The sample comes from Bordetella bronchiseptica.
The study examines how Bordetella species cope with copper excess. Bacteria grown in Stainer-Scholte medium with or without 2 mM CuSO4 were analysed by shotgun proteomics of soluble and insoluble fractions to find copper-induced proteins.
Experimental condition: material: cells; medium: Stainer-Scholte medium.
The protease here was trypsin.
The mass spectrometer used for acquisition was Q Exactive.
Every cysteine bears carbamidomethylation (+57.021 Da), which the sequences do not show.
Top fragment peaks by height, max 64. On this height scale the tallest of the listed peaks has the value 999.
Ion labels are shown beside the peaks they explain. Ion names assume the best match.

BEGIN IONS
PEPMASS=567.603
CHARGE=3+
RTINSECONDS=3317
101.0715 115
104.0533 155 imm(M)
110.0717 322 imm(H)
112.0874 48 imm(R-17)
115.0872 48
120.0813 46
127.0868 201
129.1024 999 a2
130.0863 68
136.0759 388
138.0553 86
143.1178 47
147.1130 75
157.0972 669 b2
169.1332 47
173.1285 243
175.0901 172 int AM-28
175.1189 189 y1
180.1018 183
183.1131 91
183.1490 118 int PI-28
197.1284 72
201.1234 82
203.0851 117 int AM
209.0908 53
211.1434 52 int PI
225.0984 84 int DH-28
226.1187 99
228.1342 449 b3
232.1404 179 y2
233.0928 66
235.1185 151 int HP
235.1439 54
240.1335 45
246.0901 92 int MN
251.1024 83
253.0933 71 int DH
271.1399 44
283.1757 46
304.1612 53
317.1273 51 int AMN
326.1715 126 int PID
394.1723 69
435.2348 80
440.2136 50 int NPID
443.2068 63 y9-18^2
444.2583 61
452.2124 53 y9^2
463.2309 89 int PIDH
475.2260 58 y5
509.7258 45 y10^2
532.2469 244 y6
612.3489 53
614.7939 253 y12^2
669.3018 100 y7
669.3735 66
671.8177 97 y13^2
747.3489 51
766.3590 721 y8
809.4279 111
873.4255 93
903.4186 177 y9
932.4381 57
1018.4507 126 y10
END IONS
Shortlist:
1) GVAMNPIDHPHGGGEGR [0.99]
Chemical formula: C70H109N25O23S | Theoretical neutral mass: 1699.7849 Da | Explained intensity: 67% | Cleavages seen: 12 of 16 | Source protein: Large ribosomal subunit protein uL2 (rplB, Q7WRC2) | Residues: 222-238 | Organism: Bordetella bronchiseptica | Residues the ladder does not order: G1-V2, P6-I7, G13-E15